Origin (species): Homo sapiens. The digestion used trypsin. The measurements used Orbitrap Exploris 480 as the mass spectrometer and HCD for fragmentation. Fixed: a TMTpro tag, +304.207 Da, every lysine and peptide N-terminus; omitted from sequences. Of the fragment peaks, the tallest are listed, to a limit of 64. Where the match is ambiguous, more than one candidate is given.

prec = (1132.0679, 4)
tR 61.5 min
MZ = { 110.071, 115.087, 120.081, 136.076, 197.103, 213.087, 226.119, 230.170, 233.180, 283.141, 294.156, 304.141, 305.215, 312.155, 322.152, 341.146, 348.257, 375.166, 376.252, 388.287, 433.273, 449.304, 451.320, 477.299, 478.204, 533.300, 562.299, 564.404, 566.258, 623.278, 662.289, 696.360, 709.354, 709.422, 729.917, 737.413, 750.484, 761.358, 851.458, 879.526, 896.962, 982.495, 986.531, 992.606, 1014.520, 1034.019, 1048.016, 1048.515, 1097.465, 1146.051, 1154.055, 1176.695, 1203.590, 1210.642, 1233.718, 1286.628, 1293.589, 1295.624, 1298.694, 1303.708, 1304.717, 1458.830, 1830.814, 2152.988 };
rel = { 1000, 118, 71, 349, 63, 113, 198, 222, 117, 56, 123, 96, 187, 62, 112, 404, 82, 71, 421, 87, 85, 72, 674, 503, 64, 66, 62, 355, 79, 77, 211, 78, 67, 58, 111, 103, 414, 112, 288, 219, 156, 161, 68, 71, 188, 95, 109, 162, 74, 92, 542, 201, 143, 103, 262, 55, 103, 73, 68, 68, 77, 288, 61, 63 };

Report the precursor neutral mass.
Using (m/z − 1.00728) × 4, the mass is 4524.242 Da.

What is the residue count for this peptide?
The peptide has 35 residues.

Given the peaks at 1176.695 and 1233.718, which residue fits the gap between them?
A difference of 57.023 is observed; it matches glycine (G), residue mass 57.021.

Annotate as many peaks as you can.
451.320 is y1, 564.404 is y2, 750.484 is y3, 879.526 is y4, 992.606 is y5, 1176.695 is y7, 1233.718 is y8, 1458.830 is y10, 729.917 is y10++, 376.252 is b1, 477.299 is b2, 737.413 is b4, 851.458 is b5, 1014.520 is b6, 1210.642 is b8, 896.962 is b13++, 982.495 is b15++, 1048.016 is b16++, 1154.055 is b18++, 1203.590 is b19++, 1295.624 is b21++, 1286.628 is b21-H2O++, 348.257 is a1, 449.304 is a2, 709.422 is a4, 986.531 is a6, 213.087 is int(PD), 226.119 is int(PQ), 283.141 is int(PQG), 304.141 is int(PSH-H2O), 312.155 is int(PDV), 322.152 is int(PSH), 341.146 is int(PQD), 375.166 is int(PYN), 478.204 is int(HPQD), 566.258 is int(PQDPQ), 623.278 is int(PQDPQG), 662.289 is int(PSHPQD), 110.071 is immonium H, 136.076 is immonium Y, 305.215 is intact tag, 1048.515 is b16++ isotope

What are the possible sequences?
ATPYNYPVPVRDDGNMPDVPSHPQDPQGPSLEWLK
Match probability: 99%
Lower-ranked matches: n/a

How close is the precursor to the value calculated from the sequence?
theoretical_mz=1132.0740; error=-5.4 ppm.

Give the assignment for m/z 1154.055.
m/z 1154.055 represents b18++, namely the first 18 residues (ATPYNYPVPVRDDGNMPD), charge 2+.

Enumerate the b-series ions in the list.
b1, b2, b4, b5, b6, b8, b13, b15, b16, b18, b19 and b21.

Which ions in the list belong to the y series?
y1, y2, y3, y4, y5, y7, y8 and y10.